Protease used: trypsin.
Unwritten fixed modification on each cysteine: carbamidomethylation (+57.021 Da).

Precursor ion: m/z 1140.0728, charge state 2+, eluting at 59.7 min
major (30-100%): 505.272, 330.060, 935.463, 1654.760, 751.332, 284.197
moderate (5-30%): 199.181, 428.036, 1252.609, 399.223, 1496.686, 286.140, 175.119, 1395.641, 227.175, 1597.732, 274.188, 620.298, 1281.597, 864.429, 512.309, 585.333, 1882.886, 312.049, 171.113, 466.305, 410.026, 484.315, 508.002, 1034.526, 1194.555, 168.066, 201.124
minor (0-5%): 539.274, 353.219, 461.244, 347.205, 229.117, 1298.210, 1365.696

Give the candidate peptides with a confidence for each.
IIGIDLGTTNSCVAIMDGTTAR
Certainty: almost certain

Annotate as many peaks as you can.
{"505.272": "y5", "935.463": "y9", "1654.760": "y16", "751.332": "y7", "284.197": "b3", "199.181": "a2", "399.223": "int(IGID)", "1496.686": "y14", "286.140": "int(GID)", "175.119": "y1", "1395.641": "y13", "227.175": "b2", "1597.732": "y15", "620.298": "y6", "1281.597": "y12", "864.429": "y8", "512.309": "b5", "1882.886": "y18", "171.113": "int(IG)", "484.315": "a5", "1034.526": "y10", "1194.555": "y11", "201.124": "int(ID-CO)", "347.205": "y3", "229.117": "int(ID)"}

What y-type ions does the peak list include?
y1, y3, y5, y6, y7, y8, y9, y10, y11, y12, y13, y14, y15, y16 and y18.

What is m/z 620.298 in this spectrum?
Ion y6 is the peak at m/z 620.298: the last 6 residues (DGTTAR), charge 1+.

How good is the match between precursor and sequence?
The mass error is +0.6 ppm, as the calculated m/z is 1140.0721.